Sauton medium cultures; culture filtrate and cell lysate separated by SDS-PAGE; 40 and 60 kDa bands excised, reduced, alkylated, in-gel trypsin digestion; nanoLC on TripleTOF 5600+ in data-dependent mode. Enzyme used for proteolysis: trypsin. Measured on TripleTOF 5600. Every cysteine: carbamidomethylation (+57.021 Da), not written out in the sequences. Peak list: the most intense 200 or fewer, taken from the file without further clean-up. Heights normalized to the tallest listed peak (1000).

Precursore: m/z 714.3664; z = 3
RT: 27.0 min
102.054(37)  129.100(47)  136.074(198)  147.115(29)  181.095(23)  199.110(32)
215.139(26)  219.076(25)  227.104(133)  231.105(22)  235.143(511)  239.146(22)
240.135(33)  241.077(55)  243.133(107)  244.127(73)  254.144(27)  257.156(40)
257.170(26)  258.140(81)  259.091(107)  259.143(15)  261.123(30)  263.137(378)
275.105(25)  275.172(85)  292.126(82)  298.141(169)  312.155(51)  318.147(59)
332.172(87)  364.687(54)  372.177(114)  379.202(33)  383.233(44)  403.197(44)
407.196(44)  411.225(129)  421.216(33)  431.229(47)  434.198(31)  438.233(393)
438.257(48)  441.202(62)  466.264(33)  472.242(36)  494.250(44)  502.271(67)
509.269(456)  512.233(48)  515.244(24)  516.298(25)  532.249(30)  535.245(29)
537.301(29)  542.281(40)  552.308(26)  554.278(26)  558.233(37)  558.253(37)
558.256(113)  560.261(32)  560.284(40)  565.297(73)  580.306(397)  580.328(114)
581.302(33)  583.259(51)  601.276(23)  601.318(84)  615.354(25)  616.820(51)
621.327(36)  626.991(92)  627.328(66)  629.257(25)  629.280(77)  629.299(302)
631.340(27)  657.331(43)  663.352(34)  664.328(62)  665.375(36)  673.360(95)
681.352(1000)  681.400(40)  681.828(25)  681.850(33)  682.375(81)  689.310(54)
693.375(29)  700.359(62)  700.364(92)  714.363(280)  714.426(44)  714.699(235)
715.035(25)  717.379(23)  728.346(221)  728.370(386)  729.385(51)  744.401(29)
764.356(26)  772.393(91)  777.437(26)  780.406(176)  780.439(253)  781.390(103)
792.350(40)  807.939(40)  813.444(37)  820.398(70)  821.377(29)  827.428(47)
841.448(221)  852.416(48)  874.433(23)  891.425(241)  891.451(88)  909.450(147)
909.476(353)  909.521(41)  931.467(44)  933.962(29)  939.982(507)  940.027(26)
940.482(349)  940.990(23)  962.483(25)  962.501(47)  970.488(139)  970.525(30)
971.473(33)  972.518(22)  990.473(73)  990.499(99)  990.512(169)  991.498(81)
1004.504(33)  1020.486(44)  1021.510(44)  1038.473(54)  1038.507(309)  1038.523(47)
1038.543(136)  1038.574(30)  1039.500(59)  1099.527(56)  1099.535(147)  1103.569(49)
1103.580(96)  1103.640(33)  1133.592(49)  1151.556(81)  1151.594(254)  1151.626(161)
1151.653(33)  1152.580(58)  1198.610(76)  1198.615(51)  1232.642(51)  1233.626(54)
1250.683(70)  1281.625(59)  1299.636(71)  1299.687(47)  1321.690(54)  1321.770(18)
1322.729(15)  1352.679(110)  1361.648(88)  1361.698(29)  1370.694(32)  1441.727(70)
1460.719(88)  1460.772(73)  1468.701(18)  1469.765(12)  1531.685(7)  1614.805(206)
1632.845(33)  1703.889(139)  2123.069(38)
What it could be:
1) YVPEALM[+15.9949]AVIEEVTAAYQK, probability 0.99
Chemical formula: C97H153N21O31S
Precursor error: +0.5 ppm
Backbone bonds with an ion: 16 of 18
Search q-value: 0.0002
Order not shown by the fragments: Y1-V2, E4-A5
Peak annotations:
- y1, 147.115
- y2, 275.172
- y3, 438.233
- y4, 509.269
- y5, 580.306
- y6, 681.352
- y7, 780.439
- y8, 909.476
- y9, 1038.507
- y10, 1151.594
- y11, 1250.683
- y12, 1321.690
- y16^2+, 891.451
- y17^2+, 939.982
- y17^3+, 626.991
- b2, 263.137
- b5, 560.261
- b6, 673.360
- b7, 820.398
- b8, 891.425
- b9, 990.499
- b10, 1103.580
- b11, 1232.642
- b12, 1361.648
- b13, 1460.719
- b15, 1632.845
- b16, 1703.889
- y2-17, 258.140
- y3-17, 421.216
- y6-18, 663.352
- y6-17, 664.328
- y6-18^2+, 332.172
- y9-18, 1020.486
- y10-18, 1133.592
- y11-17, 1233.626
- y11-18^2+, 616.820
- y17-17^2+, 931.467
- b8-64, 827.428
- b15-18, 1614.805
- a2, 235.143
- a9, 962.501
- precursor^3+, 714.363
- int. IE-28, 215.139
- int. PE, 227.104
- int. IE, 243.133
- int. TAA, 244.127
- int. EE, 259.091
- int. YQ, 292.126
- int. PEA, 298.141
- int. M[+15.9949]AV, 318.147
- int. IEE, 372.177
- int. ALM[+15.9949]A, 403.197
- int. PEAL, 411.225
- int. LM[+15.9949]AV, 431.229
- int. PEALM[+15.9949], 558.256
- int. PEALM[+15.9949]A, 629.299
- Imm-E, 102.054
- Imm-Y, 136.074
- y2-17 isotope, 259.143
- y17^3+ isotope, 627.328
- precursor^3+ isotope, 714.699
- precursor^3+ 2nd isotope, 715.035
- y17^2+ isotope, 940.482
- y17^2+ 2nd isotope, 940.990
- b9 isotope, 991.498